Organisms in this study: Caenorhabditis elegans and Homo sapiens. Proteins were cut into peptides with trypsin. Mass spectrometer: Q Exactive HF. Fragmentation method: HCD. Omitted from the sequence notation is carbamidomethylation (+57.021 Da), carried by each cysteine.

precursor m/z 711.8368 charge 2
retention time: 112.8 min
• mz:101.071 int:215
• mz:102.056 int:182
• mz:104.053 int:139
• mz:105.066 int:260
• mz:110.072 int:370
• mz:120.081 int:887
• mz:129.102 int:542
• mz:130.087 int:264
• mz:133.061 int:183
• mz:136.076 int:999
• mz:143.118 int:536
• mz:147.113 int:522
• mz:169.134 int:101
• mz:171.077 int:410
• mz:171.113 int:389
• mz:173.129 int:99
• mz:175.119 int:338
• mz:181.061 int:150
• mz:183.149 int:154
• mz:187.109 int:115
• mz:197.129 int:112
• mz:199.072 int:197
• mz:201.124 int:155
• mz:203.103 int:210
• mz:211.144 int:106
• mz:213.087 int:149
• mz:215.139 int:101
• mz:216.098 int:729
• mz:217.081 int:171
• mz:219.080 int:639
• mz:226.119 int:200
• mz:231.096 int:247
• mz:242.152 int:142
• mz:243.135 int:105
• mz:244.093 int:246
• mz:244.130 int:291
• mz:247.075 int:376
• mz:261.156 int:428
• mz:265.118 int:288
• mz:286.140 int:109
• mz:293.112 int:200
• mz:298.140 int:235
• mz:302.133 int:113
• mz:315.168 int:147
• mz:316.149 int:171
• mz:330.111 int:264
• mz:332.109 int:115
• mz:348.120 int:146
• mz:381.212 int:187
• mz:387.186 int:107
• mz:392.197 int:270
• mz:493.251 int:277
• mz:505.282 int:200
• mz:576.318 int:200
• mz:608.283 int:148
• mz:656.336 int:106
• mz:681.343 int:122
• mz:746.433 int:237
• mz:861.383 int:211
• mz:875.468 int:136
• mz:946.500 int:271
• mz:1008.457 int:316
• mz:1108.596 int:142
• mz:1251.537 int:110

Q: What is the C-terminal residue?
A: K, lysine.

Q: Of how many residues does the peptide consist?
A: 13 residues in total.

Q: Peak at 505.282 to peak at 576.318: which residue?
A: Observed difference: 71.036. Matching residue: alanine (A). Residue mass: 71.037.

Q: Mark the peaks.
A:
y1 +K: 147.113
y2 +N: 261.156
y3 +M: 392.197
y4 +L: 505.282
y5 +A: 576.318
y8 +EGL: 875.468
y9 +A: 946.500
b2 +DM: 247.075
b3 +T: 348.120
y1-H2O: 129.102
y1-NH3: 130.087
y2-NH3: 244.130
b3-H2O: 330.111
a2: 219.080
int. GLA: 242.152
int. TEA: 302.133
imm. E: 102.056
imm. M: 104.053

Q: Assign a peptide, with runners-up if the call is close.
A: DMTEAEGLALMNK [99%]